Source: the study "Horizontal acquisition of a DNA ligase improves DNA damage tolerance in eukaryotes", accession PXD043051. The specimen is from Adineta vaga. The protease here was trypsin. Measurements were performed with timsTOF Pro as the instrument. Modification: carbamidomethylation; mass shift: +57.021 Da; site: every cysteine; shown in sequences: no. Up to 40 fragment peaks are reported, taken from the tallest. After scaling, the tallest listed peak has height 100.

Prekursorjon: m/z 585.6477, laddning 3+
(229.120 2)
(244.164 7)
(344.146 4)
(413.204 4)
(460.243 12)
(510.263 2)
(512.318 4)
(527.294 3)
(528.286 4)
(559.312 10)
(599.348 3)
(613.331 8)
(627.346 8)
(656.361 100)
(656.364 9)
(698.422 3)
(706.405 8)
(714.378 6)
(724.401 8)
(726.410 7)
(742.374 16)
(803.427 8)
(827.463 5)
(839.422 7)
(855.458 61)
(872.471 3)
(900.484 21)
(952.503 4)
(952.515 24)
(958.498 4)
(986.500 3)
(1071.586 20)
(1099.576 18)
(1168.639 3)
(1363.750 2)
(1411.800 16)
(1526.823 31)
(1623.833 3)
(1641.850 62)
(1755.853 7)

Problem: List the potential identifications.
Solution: IDDLRLEPFPVSEPK (99%)

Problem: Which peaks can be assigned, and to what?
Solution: {"229.120": "b2", "244.164": "y2", "344.146": "b3", "413.204": "internal PVSE", "460.243": "y4", "512.318": "internal LRLE", "528.286": "internal PFPVS", "559.312": "y5", "613.331": "b5", "656.361": "y6", "698.422": "a6", "706.405": "y12²⁺", "726.410": "b6", "803.427": "y7", "827.463": "a7", "855.458": "b7", "900.484": "y8", "952.515": "b8", "1071.586": "a9", "1099.576": "b9", "1411.800": "y12", "1526.823": "y13", "1623.833": "y14-H2O", "1641.850": "y14"}